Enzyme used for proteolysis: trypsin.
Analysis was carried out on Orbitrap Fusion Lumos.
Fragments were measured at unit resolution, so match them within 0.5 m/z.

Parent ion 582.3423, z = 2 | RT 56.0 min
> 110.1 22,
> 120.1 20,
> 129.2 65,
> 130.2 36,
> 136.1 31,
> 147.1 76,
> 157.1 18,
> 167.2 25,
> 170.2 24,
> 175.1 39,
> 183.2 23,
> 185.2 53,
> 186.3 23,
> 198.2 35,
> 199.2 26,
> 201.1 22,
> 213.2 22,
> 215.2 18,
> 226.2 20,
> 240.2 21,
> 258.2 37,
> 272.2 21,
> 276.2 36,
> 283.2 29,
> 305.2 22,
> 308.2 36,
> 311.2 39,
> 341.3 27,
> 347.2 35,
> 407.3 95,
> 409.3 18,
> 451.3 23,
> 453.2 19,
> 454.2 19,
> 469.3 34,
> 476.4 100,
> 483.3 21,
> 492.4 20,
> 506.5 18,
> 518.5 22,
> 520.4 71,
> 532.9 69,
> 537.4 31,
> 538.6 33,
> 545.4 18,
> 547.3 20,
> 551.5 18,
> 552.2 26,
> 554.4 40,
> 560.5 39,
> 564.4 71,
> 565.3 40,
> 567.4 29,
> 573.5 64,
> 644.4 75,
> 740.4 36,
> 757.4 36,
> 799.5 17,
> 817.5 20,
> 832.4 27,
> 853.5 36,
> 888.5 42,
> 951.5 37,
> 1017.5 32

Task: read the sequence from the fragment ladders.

In neutral form, the 2+ precursor at m/z 582.3423 has a mass of 1162.670 Da.

With water plus a proton (19.018) as the starting point, the y ladder from the C-terminus reads:
y1 147.1: +128.1 = K/Q
y2 276.2: +129.1 = E
y3 347.2: +71.0 = A
y5 547.3: +200.1 = maybe A + E, or L/I + S, or T + V; order not shown
y6 644.4: +97.1 = P
y7 757.4: +113.0 = L/I
y8 951.5: +194.1 = H(+57.02)
Mass difference, last y ion to MH+: 212.2 = maybe D + P, or L/I + V; order not shown

Stepping through the b ions from the N-terminus, beginning from a proton (1.007):
b2 213.2: +212.2 = maybe D + P, or L/I + V; order not shown
b3 407.3: +194.1 = H(+57.02)
b4 520.4: +113.1 = L/I
b? 817.5: +297.1 = maybe C(+57.02) + H; order not shown
b? 888.5: +71.0 = A
b? 1017.5: +129.0 = E
Whole peptide (MH+, less water) minus the last b ion: 128.2 = K/Q

So far the sequence reads [gap 212.2]H(cam)LP[gap 200.1]AE(K/Q), with masses in place of the unread parts. I and L are not distinguished.

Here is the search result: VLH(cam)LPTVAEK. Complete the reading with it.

212.2: VL, 212.152 by calculation
200.1: TV, 200.116 by calculation
Whole peptide: calculated 1162.671 Da, measured 1162.670.

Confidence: probable
Assignments: 476.4 is y8^2+, 407.3 is b3, 147.1 is y1, 644.4 is y6, 520.4 is b4, 532.9 is y9^2+, 129.2 is y1-18, 573.5 is precursor-18^2+, 185.2 is a2, 888.5 is b8, 951.5 is y8, 757.4 is y7, 276.2 is y2, 347.2 is y3, 1017.5 is b9, 213.2 is b2, 547.3 is y5, 492.4 is a4, 817.5 is b7, 409.3 is b7^2+, 799.5 is b7-18